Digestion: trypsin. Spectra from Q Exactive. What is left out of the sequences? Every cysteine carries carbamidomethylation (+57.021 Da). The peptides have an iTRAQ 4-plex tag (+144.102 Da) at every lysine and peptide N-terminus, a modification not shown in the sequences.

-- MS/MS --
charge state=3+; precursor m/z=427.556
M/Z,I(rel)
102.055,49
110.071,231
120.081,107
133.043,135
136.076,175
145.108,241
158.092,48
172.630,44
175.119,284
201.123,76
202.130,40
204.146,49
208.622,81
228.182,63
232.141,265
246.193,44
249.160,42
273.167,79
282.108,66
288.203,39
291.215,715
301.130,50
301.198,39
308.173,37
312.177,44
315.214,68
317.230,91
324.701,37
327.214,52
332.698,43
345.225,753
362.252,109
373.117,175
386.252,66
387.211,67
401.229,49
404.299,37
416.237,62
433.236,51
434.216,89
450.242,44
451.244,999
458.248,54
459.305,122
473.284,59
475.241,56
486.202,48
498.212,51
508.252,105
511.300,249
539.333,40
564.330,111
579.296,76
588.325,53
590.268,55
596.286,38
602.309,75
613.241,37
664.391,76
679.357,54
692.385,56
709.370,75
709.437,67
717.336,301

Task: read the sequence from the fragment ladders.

Since the precursor at m/z 427.556 has charge 3+, its neutral mass is 1279.646 Da.

The y ions, taken from the C-terminus, build up from water plus a proton (19.018):
y1 291.215: +272.197 = K(+144.10)
y2 451.244: +160.029 = C(+57.02)
y3 564.330: +113.086 = L/I
y4 679.357: +115.027 = D
Gap between the last y ion and the whole peptide (MH+): 601.30 = a gap of unknown composition

b ions: N-terminus first, starting mass one proton (1.007):
b1 232.141: +231.134 = S with the terminal +144.10
b2 345.225: +113.084 = L/I
b4 602.309: +257.084 = a gap consistent with C(+57.02) + P, or E + Q
b5 717.336: +115.027 = D
Last b ion to whole peptide (MH+, less water): 545.31 = a gap of unknown composition

Sequence with mass gaps: SL[257.084 Da]DLCK. Any L could be I.

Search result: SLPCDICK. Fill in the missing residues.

257.084: PC[Carbamidomethyl], 257.083 by calculation
Its calculated mass is 1279.651 Da, and the precursor gives 1279.646.

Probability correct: 0.99
Marked peaks: imm C(cam) (133.043), whole tag (145.108), a1+ (204.146), b1+ (232.141), y1+ (291.215), a2+ (317.230), b2-H2O+ (327.214), b2+ (345.225), int PCD (373.117), y2-H2O+ (433.236), y2-NH3+ (434.216), y2+ (451.244), int LPCD (486.202), y3+ (564.330), b4+ (602.309), y4+ (679.357), b5+ (717.336)